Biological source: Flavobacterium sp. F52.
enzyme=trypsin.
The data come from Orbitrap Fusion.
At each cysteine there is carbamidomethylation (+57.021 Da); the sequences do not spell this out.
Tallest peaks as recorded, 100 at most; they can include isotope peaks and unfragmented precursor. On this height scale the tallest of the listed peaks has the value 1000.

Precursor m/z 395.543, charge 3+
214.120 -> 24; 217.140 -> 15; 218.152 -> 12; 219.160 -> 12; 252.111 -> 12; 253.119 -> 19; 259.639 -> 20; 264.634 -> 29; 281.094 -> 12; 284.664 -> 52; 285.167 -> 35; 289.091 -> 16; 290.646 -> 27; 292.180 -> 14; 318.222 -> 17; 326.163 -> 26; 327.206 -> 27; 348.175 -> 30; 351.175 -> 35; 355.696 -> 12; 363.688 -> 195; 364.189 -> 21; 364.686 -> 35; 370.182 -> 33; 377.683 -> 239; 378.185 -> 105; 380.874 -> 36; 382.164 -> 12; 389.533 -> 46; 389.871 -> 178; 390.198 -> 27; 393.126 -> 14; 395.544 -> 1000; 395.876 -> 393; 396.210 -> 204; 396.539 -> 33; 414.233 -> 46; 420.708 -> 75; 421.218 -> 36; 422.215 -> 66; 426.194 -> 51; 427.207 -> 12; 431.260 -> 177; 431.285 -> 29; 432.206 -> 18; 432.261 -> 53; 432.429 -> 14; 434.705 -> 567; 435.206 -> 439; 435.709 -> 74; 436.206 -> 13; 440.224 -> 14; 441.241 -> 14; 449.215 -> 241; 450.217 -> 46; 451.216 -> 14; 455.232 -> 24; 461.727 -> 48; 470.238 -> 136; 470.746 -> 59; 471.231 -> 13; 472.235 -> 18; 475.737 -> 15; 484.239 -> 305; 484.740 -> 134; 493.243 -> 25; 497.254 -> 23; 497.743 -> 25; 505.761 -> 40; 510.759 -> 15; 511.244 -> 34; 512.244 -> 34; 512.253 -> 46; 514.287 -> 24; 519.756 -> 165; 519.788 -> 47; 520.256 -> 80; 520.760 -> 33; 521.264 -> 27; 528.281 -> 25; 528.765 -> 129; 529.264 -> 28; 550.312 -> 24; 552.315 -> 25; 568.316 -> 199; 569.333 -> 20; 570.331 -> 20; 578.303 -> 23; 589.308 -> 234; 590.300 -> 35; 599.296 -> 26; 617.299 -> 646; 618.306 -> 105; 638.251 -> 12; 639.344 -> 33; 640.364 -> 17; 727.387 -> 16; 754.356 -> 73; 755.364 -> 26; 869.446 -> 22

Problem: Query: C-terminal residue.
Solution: Lysine (K)

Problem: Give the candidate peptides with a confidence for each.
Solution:
1. ERYPAHNVAK | 0.99

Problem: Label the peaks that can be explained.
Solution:
218.152 → y2+
431.260 → y4+
568.316 → y5+
284.664 → y5++
639.344 → y6+
528.281 → y9++
449.215 → b3+
617.299 → b5+
754.356 → b6+
377.683 → b6++
434.705 → b7++
484.239 → b8++
519.756 → b9++
414.233 → y4-NH3+
264.634 → b4-H2O++
599.296 → b5-H2O+
426.194 → b7-NH3++
510.759 → b9-H2O++
511.244 → b9-NH3++
421.218 → a3+
589.308 → a5+
389.533 → parent-H2O+++
389.871 → parent-NH3+++
395.544 → parent+++
351.175 → int HNV
422.215 → int AHNV
590.300 → int PAHNVA
285.167 → y5++ iso1
378.185 → b6++ iso1
395.876 → parent+++ iso1
396.210 → parent+++ iso2
432.261 → y4+ iso1
435.206 → b7++ iso1
435.709 → b7++ iso2
450.217 → b3+ iso1
484.740 → b8++ iso1
520.256 → b9++ iso1
520.760 → b9++ iso2
521.264 → b9++ iso3
618.306 → b5+ iso1
755.364 → b6+ iso1

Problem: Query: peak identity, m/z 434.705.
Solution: Ion b7++ is the peak at m/z 434.705: the first 7 residues (ERYPAHN), charge 2+.

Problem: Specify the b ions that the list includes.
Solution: b3, b5, b6, b7, b8 and b9.

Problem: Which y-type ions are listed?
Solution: y2, y4, y5, y6 and y9.

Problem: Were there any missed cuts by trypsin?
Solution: Yes, 1: after R2.